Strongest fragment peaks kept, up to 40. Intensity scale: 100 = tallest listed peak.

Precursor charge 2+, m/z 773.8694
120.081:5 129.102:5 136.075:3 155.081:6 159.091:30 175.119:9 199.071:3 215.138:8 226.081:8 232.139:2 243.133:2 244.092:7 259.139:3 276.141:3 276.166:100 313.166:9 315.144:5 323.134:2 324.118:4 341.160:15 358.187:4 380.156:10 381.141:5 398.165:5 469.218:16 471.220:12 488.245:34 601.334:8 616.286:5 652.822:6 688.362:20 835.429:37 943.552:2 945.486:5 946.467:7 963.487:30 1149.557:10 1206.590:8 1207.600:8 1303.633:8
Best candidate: ENPGWQFSIPDTR
Est. probability: 0.99
PTMs: none
Formula: C69H99N19O22
Error: +2.0 ppm
Bond coverage: 10 of 12
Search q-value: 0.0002
Order not shown by the fragments: E1-N2, P10-D11
Annotated peaks: 120.081 is Imm-F, 155.081 is int(PG), 159.091 is Imm-W, 175.119 is y1, 226.081 is b2-H2O, 244.092 is b2, 259.139 is y2-NH3, 276.166 is y2, 315.144 is int(WQ), 323.134 is b3-H2O, 324.118 is b3-NH3, 341.160 is int(PGW), 380.156 is b4-H2O, 381.141 is b4-NH3, 398.165 is b4, 469.218 is int(PGWQ), 471.220 is y4-NH3, 488.245 is y4, 601.334 is y5, 616.286 is int(PGWQF), 688.362 is y6, 835.429 is y7, 945.486 is y8-H2O, 946.467 is y8-NH3, 963.487 is y8, 1149.557 is y9, 1206.590 is y10, 1207.600 is y10 isotope, 1303.633 is y11

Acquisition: Digest: trypsin. The fragments were produced by HCD.